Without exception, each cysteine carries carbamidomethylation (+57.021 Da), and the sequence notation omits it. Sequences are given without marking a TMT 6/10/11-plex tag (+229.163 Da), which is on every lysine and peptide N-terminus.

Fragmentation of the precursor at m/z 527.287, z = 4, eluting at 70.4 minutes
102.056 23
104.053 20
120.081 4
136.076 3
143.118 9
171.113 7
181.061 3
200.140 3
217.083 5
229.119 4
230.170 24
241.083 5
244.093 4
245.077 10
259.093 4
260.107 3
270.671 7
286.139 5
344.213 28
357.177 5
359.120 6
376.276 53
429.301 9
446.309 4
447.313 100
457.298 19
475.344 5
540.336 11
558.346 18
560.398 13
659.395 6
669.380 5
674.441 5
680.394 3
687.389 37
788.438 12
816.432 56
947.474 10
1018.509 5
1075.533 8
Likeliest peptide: NLTEEMAGLDENIAK, 0.99
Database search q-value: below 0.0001
Measured neutral mass: 2105.119 Da
Residues whose order the peaks leave open: L9-E11
Matched peaks: y1 at 376.28, y2 at 447.31, y3 at 560.40, y4 at 674.44, b1 at 344.21, b2 at 457.30, b3 at 558.35, b4 at 687.39, b5 at 816.43, b6 at 947.47, b7 at 1018.51, b8 at 1075.53, b3-H2O at 540.34, b4-H2O at 669.38, a2 at 429.30, a4 at 659.40, a5 at 788.44, int(GL-CO) at 143.12, int(GL) at 171.11, int(DE-CO) at 217.08, int(LD) at 229.12, int(EE-H2O) at 241.08, int(EN) at 244.09, int(DE) at 245.08, int(EE) at 259.09, int(MAG) at 260.11, int(GLD) at 286.14, int(ENI) at 357.18, int(DEN) at 359.12, immonium E at 102.06, immonium M at 104.05, tag ion at 230.17

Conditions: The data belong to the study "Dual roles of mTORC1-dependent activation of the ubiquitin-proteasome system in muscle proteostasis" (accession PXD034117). Taxon: Mus musculus. Sample conditions: material: skeletal muscle. The proteins were cleaved with trypsin. Recorded on Q Exactive HF.